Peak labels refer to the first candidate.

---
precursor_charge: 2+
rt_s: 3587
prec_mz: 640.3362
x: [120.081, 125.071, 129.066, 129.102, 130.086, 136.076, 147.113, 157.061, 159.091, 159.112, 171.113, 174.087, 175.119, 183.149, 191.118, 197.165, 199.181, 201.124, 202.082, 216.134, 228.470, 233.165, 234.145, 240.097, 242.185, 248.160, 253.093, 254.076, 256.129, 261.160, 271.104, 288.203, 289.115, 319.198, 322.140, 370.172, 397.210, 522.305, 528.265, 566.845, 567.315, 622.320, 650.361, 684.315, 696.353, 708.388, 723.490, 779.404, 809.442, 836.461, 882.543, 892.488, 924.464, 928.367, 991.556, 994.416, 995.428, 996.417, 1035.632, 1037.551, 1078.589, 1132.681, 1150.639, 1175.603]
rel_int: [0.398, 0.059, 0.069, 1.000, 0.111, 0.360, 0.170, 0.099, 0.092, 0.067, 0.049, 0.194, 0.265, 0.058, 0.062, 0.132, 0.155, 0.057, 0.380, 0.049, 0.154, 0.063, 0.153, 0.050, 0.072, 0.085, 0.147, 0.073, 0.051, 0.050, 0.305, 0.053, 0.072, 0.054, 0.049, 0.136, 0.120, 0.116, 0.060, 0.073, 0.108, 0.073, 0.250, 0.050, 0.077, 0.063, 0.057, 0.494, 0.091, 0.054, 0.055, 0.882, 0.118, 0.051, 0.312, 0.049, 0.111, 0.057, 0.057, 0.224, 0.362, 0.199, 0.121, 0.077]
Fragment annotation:
175.119  y1
288.203  y2
522.305  y4
650.361  y5
779.404  y6
892.488  y7
991.556  y8
1078.589  y9
202.082  b2
289.115  b3
271.104  b3-H2O
370.172  b4-H2O
174.087  a2
233.165  int. FL-CO
261.160  int. FL
120.081  Imm-F
Likeliest peptide: NSSVLEQSFLR
Match probability: 0.99
Formula: C55H90N16O19
Monoisotopic mass: 1278.6568 Da
Error: +0.8 ppm
Share of listed intensity explained: 44%
Neutral mass: 1278.658 Da
Order taken from the database: N1-S2, S8-F9
Probable co-eluting peptide: KLLDIEGLYSK (2+), giving y1 147.113, y2 234.145, b2 242.185, y3 397.210, y5 567.315, y6 696.353, y7 809.442, y8 924.464, y9 1037.551, y10 1150.639

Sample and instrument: The sample is from Homo sapiens. Recorded for this sample: strain: HEK-293T; material: nuclear extract; extract: mNeonGreen-Trap immunoprecipitation. The protein sample was treated with trypsin for digestion. Spectra were recorded on Orbitrap Exploris 480 using HCD fragmentation.